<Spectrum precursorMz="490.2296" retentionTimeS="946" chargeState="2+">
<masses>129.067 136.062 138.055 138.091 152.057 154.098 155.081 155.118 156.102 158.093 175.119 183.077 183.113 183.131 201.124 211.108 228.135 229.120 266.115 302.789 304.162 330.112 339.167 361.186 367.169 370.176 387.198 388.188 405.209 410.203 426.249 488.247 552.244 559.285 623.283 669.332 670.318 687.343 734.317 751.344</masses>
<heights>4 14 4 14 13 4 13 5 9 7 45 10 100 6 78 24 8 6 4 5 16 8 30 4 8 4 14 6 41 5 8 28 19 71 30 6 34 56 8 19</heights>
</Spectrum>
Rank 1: EVQAM[+15.9949]TER
Conf.: confident
Mods: oxidation on M5
Explained intensity: 66%
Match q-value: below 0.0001
Organism: Proteus mirabilis
Precursor neutral mass: 978.445 Da
Order taken from the database: E1-V2
Explained peaks: 158.093 (y(1)-NH3+), 175.119 (y(1)+), 201.124 (a(2)+), 211.108 (b(2)-H2O+), 228.135 (VQ internal), 229.120 (b(2)+), 304.162 (y(2)+), 339.167 (b(3)-H2O+), 367.169 (y(6)-H2O++), 387.198 (y(3)-H2O+), 388.188 (y(3)-NH3+), 405.209 (y(3)+), 410.203 (b(4)-H2O+), 488.247 (y(4)-CH4SO+), 552.244 (y(4)+), 559.285 (y(5)-CH4SO+), 623.283 (y(5)+), 687.343 (y(6)-CH4SO+), 734.317 (y(6)-NH3+), 751.344 (y(6)+)

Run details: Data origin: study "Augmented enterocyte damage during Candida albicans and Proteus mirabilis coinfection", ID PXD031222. Species listed for the study: Candida albicans and Proteus mirabilis HI4320. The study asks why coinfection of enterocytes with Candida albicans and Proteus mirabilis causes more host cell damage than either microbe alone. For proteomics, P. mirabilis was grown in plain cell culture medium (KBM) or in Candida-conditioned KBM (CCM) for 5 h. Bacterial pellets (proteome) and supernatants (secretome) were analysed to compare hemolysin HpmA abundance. Pellets were bead-beaten in SDS lysis buffer; supernatants were concentrated on C4 SPE. Proteins were reduced, alkylated, acetone-precipitated and digested with trypsin/LysC. Nano-LC on a 50 cm C18 column, positive ESI, Q Exactive HF data-dependent Top15 HCD, label-free. Recorded for this sample: strain: HI4320; medium: KBM cell culture medium; treatment: none (unconditioned medium); time: 5 h. Enzyme used for proteolysis: trypsin. Spectra from Q Exactive HF.